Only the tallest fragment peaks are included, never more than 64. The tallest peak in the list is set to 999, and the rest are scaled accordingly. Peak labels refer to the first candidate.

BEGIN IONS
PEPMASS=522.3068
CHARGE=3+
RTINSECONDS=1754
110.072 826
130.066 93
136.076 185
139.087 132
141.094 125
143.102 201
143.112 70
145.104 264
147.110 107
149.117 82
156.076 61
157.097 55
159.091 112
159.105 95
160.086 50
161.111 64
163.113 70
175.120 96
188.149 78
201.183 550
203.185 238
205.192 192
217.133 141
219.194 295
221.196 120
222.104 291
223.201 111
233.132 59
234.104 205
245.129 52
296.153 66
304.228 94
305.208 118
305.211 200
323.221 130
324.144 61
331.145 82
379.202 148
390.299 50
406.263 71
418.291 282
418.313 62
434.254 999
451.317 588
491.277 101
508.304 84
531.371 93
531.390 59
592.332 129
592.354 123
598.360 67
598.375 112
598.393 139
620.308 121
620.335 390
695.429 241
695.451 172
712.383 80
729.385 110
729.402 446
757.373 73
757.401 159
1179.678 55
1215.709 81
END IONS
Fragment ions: y(1) (451.317), y(2) (598.393), y(3) (695.429), b(1) (434.254), b(2) (620.335), b(3) (757.401), b(3)(2+) (379.202), a(1) (406.263), a(2) (592.332), a(3) (729.402), imm H (110.072), imm W (159.091), intact tag (305.211)
Possible sequences:
- [iTRAQ8plex]-EWHIPFK[iTRAQ8plex]	almost certain, 98%
Modifications: an iTRAQ 8-plex tag on the N-terminus and an iTRAQ 8-plex tag on K7 | Calculated mass: 1563.9023 Da | Cleavages seen: 6 of 6 | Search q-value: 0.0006

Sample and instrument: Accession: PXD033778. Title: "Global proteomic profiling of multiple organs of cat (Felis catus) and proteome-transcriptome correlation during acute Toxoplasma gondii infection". Sample origin: Felis catus. Protease for the digest: trypsin. Instrument used: TripleTOF 5600.